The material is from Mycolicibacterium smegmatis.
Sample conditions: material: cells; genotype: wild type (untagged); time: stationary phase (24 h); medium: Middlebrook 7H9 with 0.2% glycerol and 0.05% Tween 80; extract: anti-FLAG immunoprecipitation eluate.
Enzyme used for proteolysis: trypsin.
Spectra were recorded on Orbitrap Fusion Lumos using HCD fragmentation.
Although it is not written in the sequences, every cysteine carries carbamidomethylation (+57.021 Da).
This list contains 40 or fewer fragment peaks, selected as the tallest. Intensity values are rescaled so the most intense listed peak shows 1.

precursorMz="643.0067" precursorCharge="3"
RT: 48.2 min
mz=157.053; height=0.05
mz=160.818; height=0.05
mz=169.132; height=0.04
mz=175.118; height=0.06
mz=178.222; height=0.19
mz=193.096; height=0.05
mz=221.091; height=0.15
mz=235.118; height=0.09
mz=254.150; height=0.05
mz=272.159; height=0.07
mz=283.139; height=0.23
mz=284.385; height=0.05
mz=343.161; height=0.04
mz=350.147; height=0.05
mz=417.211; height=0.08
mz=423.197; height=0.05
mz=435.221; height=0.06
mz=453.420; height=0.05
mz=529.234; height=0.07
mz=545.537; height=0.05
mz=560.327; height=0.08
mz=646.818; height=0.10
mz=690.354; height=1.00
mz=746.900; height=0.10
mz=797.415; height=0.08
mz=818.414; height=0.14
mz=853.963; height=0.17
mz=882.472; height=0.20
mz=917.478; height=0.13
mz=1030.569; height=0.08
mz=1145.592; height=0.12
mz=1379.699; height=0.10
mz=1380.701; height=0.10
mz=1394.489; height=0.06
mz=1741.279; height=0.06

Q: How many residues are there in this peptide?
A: It contains 16 residues.

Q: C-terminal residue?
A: The residue is arginine (R).

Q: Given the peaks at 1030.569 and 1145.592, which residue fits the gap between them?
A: The observed gap, 115.023, agrees with the residue mass of aspartate (D), 115.027.

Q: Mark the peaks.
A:
175.118: y1 +R
560.327: y4 +AWK
818.414: y6 +EE
917.478: y7 +V
1030.569: y8 +L
1145.592: y9 +D
1379.699: y11 +PH
690.354: y11²⁺
746.900: y12²⁺ +I
797.415: y13²⁺ +T
853.963: y14²⁺ +L
882.472: y15²⁺ +G
221.091: b2 +YG
435.221: b4 +LT
417.211: b4-H2O
193.096: a2
235.118: int PH
254.150: int GLT-H2O
272.159: int GLT
350.147: int PHD
1380.701: y11+i

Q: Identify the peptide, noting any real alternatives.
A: YGLTIPHDLVEEAWKR, probability 99%

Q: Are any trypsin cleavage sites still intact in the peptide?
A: 1 altogether: after K15.